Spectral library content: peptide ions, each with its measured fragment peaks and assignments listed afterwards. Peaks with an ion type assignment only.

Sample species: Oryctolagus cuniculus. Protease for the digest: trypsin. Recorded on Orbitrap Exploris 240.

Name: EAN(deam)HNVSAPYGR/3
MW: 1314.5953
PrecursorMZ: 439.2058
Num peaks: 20
110.071 602 H immonium
112.087 214 R-NH3 immonium
136.076 367 Y immonium
158.092 185 y1-NH3
173.093 166 a2
175.119 792 y1
183.077 86 b2-H2O
232.141 202 y2
246.632 306 y4++
378.178 99 y3-NH3
395.204 546 y3
435.162 168 b4-H2O
453.177 80 b4
475.227 91 y4-NH3
492.257 999 y4
549.205 532 b5-H2O
563.295 231 y5
567.220 116 b5
648.277 142 b6-H2O
735.314 91 b7-H2O
P(correct): 95%

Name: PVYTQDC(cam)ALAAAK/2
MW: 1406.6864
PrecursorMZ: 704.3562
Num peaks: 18
129.102 377 y1-H2O
130.086 157 y1-NH3
136.076 514 Y immonium
147.113 285 y1
169.134 999 a2
197.129 525 b2
201.123 187 y2-NH3
218.150 173 y2
230.115 51 int TQ
289.188 81 y3
473.312 68 y5
819.412 123 y8
930.444 51 y9-NH3
935.391 70 b8
947.467 77 y9
1048.509 195 y10
1211.576 216 y11
1310.648 44 y12
P(correct): 90%

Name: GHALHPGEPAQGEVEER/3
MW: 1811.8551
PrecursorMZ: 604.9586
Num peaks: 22
110.071 999 H immonium
167.093 190 a2
175.119 487 y1
195.088 468 b2
266.126 315 b3
284.126 216 int PGE
304.163 342 y2
322.188 242 int HAL
379.211 183 b4
381.175 154 int PGEP
400.195 245 b8++
414.696 149 y7-H2O++
448.727 176 b9++
488.275 212 a5
516.270 358 b5
532.275 174 y4
718.339 665 y6
799.386 268 b8
829.365 188 y7-NH3
846.393 424 y7
917.434 290 y8
1014.479 451 y9
P(correct): 99%